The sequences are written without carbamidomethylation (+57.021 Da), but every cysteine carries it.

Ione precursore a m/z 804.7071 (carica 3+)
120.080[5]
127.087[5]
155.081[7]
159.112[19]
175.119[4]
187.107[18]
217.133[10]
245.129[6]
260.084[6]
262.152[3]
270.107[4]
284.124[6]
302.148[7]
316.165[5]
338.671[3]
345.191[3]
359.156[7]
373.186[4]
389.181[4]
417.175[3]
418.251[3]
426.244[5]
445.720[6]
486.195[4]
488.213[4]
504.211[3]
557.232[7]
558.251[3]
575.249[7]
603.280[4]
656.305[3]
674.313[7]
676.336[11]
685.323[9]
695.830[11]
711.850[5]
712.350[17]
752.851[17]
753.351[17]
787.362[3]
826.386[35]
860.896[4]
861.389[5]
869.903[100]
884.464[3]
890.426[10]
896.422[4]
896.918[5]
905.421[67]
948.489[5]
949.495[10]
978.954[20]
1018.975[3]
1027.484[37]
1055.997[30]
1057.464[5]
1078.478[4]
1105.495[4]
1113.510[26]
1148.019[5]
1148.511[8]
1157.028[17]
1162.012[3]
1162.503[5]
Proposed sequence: VSDGPFASFNGTVQDVDEERSR, probability 99%
PTMs: none
Elemental formula: C101H154N30O39
Calculated mass: 2411.0989 Da
Mass error: +0.2 ppm
Intensity explained: 83%
Backbone bonds with an ion: 15 of 21
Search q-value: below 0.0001
Measured neutral mass: 2411.099 Da
Residues the ladder does not order: G11-D15, V16-D17
Ion assignments: {"120.080": "imm(F)", "127.087": "int. GP-CO", "155.081": "int. GP", "159.112": "a2", "175.119": "y1", "187.107": "b2", "217.133": "int. PF-CO", "245.129": "int. PF", "262.152": "y2", "270.107": "int. DGP", "284.124": "b3-H2O", "302.148": "int. GPF", "316.165": "int. PFA", "338.671": "y5^2+", "359.156": "b4", "373.186": "int. GPFA", "417.175": "int. DGPF", "418.251": "y3", "445.720": "y7^2+", "558.251": "y9-H2O^2+", "603.280": "b6", "656.305": "b7-H2O", "674.313": "b7", "676.336": "y5", "695.830": "y12^2+", "752.851": "y13^2+", "753.351": "y13^2+ 13C", "826.386": "y14^2+", "860.896": "y15-H2O^2+", "861.389": "y15-NH3^2+", "869.903": "y15^2+", "890.426": "y7", "896.422": "y16-H2O^2+", "896.918": "y16-H2O^2+ 13C", "905.421": "y16^2+", "978.954": "y17^2+", "1018.975": "y18-NH3^2+", "1027.484": "y18^2+", "1055.997": "y19^2+", "1113.510": "y20^2+", "1148.019": "y21-H2O^2+", "1148.511": "y21-NH3^2+", "1157.028": "y21^2+"}

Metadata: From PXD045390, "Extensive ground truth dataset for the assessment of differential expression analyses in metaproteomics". Digestion of the proteins employed trypsin. Acquisition: HCD on Orbitrap Exploris 480.